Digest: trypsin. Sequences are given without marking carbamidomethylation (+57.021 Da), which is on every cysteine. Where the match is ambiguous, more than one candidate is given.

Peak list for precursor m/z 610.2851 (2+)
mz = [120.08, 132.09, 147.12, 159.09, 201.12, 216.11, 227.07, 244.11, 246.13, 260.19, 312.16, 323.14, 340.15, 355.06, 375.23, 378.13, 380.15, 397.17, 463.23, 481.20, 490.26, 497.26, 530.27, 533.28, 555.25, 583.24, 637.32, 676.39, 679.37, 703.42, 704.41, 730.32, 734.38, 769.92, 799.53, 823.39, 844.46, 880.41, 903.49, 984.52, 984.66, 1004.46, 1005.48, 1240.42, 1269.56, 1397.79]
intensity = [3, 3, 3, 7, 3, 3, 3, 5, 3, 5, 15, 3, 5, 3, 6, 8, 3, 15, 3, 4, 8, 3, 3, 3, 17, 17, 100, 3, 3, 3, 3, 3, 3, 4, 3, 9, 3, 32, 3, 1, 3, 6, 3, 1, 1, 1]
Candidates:
1. [-17.0265]-QDIGWFDDLK, 0.99
Modifications: cyclisation to pyroglutamate on the N-terminus | Intensity explained: 71% | Backbone bonds with an ion: 7 of 9 | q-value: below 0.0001
Explained peaks:
120.08	Imm-F
159.09	Imm-W
227.07	b2+
260.19	y2+
312.16	a3+
340.15	b3+
375.23	y3+
397.17	b4+
497.26	y8++
555.25	a5+
583.24	b5+
637.32	y5+
730.32	b6+
823.39	y6+
880.41	y7+